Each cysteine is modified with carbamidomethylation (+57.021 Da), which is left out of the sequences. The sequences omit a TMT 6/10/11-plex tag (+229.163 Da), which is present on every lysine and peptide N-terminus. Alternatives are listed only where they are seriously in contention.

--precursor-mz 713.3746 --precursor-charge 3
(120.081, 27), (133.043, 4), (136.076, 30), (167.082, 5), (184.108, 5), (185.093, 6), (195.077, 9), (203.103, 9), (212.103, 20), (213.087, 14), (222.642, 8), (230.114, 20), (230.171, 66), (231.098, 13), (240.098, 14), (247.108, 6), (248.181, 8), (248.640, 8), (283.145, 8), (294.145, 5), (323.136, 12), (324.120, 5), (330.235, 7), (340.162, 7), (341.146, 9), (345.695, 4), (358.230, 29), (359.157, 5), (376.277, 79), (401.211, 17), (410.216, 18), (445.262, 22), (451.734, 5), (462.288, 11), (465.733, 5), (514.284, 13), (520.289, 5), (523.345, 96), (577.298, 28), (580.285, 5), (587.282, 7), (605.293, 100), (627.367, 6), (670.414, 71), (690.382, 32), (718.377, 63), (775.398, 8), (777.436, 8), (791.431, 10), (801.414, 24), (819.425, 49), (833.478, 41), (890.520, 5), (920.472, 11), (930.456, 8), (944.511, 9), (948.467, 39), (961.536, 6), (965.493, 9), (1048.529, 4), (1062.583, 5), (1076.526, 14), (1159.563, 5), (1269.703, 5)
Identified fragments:
376.277	y1+
523.345	y2+
670.414	y3+
833.478	y4+
961.536	y5+
1062.583	y6+
358.230	b1+
445.262	b2+
605.293	b3+
718.377	b4+
819.425	b5+
948.467	b6+
1076.526	b7+
944.511	y5-NH3+
587.282	b3-H2O+
801.414	b5-H2O+
930.456	b6-H2O+
1159.563	b8-H2O+
330.235	a1+
577.298	a3+
690.382	a4+
791.431	a5+
920.472	a6+
1048.529	a7+
203.103	internal TE-CO
212.103	internal QT-H2O
213.087	internal TE-H2O
230.114	internal QT
231.098	internal TE
341.146	internal TEQ-H2O
359.157	internal TEQ
120.081	immonium F
133.043	immonium C(cam)
136.076	immonium Y
230.171	intact tag
Peptide candidates: {"QSCITEQTQYFFK": "high"}
Modified residues: only the fixed ones
Chemical formula: C91[13C]8H150N20[15N]2O28S
Backbone bonds with an ion: 12 of 12
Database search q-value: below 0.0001
Measured neutral mass: 2137.102 Da
Order not fixed by the main ion series: none

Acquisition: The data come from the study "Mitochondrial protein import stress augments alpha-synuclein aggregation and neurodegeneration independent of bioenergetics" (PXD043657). The origin of the sample is Mus musculus. Proteolysis: trypsin. The experiment used Orbitrap Fusion Lumos as its mass spectrometer.